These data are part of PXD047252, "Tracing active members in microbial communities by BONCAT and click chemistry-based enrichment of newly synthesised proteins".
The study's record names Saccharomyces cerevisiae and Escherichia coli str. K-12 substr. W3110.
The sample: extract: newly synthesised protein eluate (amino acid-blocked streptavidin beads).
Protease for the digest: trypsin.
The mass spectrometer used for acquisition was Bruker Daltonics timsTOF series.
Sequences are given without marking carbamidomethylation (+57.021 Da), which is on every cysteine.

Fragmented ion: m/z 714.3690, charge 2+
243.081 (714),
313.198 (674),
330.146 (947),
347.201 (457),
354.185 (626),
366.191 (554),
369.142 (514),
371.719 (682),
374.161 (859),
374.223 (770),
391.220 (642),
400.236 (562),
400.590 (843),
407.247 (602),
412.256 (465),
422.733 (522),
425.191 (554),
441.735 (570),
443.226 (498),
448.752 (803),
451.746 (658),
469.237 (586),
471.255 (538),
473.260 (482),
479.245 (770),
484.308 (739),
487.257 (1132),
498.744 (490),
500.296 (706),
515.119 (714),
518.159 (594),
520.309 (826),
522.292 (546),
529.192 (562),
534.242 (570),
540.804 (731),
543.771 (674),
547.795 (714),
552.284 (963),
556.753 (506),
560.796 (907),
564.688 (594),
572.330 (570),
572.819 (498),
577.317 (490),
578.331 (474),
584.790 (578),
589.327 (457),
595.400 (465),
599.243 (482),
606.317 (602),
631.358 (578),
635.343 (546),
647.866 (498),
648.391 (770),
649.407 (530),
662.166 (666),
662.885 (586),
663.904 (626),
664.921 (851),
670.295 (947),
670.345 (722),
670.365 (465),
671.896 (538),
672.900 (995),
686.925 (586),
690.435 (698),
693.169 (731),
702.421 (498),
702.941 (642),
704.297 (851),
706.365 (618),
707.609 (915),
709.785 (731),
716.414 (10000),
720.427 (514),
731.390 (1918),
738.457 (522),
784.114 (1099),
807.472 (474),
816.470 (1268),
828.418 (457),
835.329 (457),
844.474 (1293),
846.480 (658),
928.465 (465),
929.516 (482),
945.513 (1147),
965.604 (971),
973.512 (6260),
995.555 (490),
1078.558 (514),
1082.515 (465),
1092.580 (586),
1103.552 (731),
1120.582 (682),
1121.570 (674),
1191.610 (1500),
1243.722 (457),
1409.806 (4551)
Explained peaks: 366.191 [b6++], 422.733 [b7++], 487.257 [b8++], 552.284 [b9-NH3++], 560.796 [b9++], 670.345 [y11-NH3++], 731.390 [b6], 816.470 [a7], 844.474 [b7], 945.513 [a8], 973.512 [b8], 1092.580 [a9], 1103.552 [b9-NH3], 1120.582 [b9], 1191.610 [b10]
Peptide call: ALRFDQIEFAAF, probability 35%
Neutral mass: 1426.723 Da